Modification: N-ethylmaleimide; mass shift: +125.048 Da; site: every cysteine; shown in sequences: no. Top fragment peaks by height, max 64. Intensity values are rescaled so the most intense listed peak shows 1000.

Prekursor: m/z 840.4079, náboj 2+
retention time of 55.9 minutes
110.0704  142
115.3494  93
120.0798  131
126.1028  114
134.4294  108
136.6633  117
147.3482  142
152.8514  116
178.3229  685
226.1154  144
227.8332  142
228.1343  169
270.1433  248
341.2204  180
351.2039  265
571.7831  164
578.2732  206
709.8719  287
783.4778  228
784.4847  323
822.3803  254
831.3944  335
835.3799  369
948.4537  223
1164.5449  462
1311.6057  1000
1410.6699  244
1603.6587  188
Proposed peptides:
* APTVFTDLSGTEQGEK	90%
Modifications: none | Formula: C72H114N18O28 | Calculated mass: 1678.8050 Da | Share of listed intensity explained: 46% | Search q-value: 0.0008 | Organism: Rhodotorula toruloides | Stretches of unproven order: A1-T3, T6-D7, S9-K16
Ions assigned: 120.0798 [immonium F], 270.1433 [b3], 351.2039 [b4-H2O], 831.3944 [precursor-H2O++], 835.3799 [y8], 948.4537 [y9], 1164.5449 [y11], 1311.6057 [y12], 1410.6699 [y13]

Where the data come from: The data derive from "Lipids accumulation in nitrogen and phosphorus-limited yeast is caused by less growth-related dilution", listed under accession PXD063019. Organisms in this study: Yarrowia lipolytica and Rhodotorula toruloides. Recorded for this sample: strain: IFO0880; material: cells; method: label-free data-dependent acquisition, Orbitrap Fusion Lumos. Digestion: trypsin. The spectra were recorded with HCD fragmentation.